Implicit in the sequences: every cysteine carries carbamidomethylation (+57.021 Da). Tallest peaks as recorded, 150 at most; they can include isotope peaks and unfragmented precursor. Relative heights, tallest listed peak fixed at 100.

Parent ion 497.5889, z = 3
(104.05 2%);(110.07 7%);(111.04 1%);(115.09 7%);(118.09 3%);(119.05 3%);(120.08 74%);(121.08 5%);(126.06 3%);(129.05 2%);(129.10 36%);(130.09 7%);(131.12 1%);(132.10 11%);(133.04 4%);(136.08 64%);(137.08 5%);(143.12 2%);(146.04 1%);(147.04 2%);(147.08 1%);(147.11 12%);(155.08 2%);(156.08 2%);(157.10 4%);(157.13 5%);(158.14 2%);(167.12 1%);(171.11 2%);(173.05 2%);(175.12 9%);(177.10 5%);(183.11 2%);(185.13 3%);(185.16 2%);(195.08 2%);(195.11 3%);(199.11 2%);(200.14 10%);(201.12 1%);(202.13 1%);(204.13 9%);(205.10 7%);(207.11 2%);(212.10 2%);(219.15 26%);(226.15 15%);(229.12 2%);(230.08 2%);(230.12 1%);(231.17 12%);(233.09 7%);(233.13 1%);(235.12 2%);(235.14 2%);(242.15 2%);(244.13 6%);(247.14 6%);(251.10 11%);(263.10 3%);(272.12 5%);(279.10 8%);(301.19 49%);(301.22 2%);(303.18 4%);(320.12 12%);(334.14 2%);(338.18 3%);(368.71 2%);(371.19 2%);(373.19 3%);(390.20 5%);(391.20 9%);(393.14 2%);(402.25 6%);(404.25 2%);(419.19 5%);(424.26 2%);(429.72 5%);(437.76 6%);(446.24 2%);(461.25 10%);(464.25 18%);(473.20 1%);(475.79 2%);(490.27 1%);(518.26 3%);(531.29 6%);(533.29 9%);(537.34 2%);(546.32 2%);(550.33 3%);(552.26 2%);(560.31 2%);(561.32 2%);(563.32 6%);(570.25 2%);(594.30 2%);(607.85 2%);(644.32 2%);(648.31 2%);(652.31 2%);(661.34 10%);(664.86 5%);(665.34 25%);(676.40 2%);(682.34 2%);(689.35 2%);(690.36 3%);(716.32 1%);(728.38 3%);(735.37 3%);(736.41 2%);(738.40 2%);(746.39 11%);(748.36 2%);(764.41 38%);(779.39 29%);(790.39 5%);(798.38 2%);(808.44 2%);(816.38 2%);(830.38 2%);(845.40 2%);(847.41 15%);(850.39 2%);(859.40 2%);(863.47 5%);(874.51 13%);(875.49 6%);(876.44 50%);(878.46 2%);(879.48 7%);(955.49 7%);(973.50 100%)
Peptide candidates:
- VFDGVPPPYDKEK | 99%
Modified residues: none
Elemental formula: C70H103N15O21
Calculated mass: 1489.7453 Da
Matched intensity: 50%
From protein: Large ribosomal subunit protein uL13 (NEMVEDRAFT_v1g188032, A7SBZ8)
Peak annotations:
120.08	imm. F
121.08	imm. F 13C
129.10	y1-H2O
130.09	y1-NH3
136.08	imm. Y
137.08	imm. Y 13C
147.11	y1
157.10	int(GV)
167.12	int(PP-CO)
173.05	int(DG)
195.11	int(PP)
219.15	a2
244.13	int(DK)
247.14	b2
251.10	int(YD-CO)
263.10	int(FD)
272.12	int(DGV)
279.10	int(YD)
320.12	int(FDG)
390.20	y6++
391.20	a4
404.25	y3
419.19	b4
429.72	y7-H2O++
473.20	int(PPYD)
518.26	b5
570.25	int(PPPYD)
682.34	y5
779.39	y6
876.44	y7
955.49	y8-H2O
973.50	y8

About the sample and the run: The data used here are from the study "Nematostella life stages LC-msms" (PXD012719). Organism(s): Nematostella vectensis. Enzyme used for proteolysis: trypsin. MS/MS acquired on Q Exactive. Charge deconvolution was applied to those fragments whose charge was readable.